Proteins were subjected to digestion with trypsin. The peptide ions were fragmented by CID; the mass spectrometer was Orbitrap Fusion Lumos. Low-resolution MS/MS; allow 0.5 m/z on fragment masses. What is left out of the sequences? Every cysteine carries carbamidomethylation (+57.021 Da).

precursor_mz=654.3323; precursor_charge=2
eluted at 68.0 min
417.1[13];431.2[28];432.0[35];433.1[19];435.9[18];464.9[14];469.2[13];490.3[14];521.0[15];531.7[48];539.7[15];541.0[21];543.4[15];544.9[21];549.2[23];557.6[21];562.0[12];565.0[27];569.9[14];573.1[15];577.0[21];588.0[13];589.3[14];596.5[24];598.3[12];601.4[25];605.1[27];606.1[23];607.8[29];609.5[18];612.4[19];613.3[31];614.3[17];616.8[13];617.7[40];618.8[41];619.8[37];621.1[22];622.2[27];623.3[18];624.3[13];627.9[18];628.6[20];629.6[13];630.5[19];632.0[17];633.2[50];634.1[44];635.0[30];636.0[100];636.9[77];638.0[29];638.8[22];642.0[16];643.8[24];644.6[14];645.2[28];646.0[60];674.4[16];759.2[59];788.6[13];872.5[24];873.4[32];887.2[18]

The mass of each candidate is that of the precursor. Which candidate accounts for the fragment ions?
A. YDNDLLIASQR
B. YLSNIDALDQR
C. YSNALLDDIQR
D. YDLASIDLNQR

It is C, YSNALLDDIQR. How many b and y ions match? 2 for A, 2 for B, 7 for C and 3 for D.

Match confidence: near certain, 98%
Peak identities: 759.2 is y6, 872.5 is y7, 435.9 is b4, 549.2 is b5